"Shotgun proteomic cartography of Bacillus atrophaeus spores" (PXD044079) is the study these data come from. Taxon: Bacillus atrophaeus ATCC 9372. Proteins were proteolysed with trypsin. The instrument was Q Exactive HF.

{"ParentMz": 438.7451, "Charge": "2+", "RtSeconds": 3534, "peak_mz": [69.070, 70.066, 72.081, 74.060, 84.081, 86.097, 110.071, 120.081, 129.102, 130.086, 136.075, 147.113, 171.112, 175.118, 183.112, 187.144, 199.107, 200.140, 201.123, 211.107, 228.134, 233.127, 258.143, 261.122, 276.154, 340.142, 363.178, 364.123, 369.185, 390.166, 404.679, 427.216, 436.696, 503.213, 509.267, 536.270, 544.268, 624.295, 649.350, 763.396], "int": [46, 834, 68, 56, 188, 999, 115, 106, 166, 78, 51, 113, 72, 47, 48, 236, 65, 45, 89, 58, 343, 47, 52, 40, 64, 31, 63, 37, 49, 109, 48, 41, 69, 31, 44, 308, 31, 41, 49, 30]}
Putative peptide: INIPYEK, probability 0.99
Mods: none
Chemical formula: C41H65N9O12
Matched intensity: 71%
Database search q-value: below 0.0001
Protein's organism: Bacillus atrophaeus
Neutral mass: 875.476 Da
Fragment assignments:
- Imm-P, 70.07
- Imm-K-NH3, 84.08
- Imm-L/I, 86.10
- y1-H2O, 129.10
- y1-NH3, 130.09
- Imm-Y, 136.08
- y1, 147.11
- a2, 200.14
- b2-NH3, 211.11
- b2, 228.13
- int(PY-CO), 233.13
- y2-H2O, 258.14
- int(PY), 261.12
- y2, 276.15
- int(PYE), 390.17
- y4, 536.27
- y5, 649.35
- y6, 763.40